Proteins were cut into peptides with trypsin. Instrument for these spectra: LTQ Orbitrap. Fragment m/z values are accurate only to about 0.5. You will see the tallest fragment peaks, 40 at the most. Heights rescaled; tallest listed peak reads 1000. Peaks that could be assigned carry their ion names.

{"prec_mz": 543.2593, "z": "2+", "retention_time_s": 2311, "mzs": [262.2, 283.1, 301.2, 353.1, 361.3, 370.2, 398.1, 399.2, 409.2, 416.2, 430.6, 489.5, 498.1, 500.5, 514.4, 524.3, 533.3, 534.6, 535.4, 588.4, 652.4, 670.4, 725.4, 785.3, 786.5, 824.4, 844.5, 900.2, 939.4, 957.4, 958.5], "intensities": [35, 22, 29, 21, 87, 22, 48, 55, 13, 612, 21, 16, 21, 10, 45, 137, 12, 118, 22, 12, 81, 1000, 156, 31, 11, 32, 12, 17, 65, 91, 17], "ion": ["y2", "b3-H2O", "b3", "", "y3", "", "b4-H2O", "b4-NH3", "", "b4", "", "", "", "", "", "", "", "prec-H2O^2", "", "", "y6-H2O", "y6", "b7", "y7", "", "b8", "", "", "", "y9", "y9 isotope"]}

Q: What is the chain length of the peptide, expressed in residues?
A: Residue count: 10.

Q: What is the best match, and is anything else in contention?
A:
1. KGDDPPDVDK | 99%